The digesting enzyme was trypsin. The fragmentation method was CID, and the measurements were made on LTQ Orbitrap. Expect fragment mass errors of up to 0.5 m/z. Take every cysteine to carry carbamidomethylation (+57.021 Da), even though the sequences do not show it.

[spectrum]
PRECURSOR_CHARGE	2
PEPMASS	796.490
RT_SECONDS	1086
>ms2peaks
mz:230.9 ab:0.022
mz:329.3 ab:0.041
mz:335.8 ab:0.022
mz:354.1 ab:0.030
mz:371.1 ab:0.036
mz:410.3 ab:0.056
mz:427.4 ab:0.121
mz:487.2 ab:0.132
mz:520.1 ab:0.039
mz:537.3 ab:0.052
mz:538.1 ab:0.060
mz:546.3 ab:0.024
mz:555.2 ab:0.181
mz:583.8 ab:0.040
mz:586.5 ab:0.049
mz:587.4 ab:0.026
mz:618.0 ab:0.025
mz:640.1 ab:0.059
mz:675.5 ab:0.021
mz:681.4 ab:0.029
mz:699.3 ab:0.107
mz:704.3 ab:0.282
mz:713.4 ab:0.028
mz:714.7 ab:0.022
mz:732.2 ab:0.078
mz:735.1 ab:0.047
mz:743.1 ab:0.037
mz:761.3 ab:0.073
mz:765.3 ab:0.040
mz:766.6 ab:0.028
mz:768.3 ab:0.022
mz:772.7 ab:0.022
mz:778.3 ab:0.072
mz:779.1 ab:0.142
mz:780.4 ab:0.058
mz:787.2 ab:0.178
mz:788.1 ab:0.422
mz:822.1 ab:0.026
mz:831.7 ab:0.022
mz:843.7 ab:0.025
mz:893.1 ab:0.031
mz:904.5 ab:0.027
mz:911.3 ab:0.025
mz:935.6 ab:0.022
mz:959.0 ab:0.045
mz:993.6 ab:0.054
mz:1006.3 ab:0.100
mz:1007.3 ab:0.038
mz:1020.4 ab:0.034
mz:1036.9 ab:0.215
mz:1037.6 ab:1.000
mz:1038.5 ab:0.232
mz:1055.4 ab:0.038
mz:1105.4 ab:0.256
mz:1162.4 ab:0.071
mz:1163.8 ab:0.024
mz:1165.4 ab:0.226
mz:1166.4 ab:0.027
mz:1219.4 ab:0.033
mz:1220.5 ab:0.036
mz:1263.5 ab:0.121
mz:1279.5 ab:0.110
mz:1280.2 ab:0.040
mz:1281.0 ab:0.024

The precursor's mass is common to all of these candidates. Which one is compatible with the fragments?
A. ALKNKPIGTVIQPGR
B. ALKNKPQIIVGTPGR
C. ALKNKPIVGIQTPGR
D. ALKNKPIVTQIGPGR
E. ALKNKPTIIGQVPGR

Option: B; peptide: ALKNKPQIIVGTPGR. Per candidate, the matched b and y ions number 14 for A, 20 for B, 14 for C, 13 for D and 13 for E.

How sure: 99%
Matched peaks:
* 487.2 = y5
* 699.3 = y7
* 1037.6 = y10
* 1165.4 = y11
* 1279.5 = y12
* 704.3 = y13++
* 427.4 = b4
* 555.2 = b5
* 780.4 = b7
* 1006.3 = b9
* 1105.4 = b10
* 1162.4 = b11
* 1263.5 = b12
* 1020.4 = y10-NH3
* 410.3 = b4-NH3
* 537.3 = b5-H2O
* 538.1 = b5-NH3
* 787.2 = precursor-H2O++
* 1007.3 = b9 iso1
* 1038.5 = y10 iso1
* 1166.4 = y11 iso1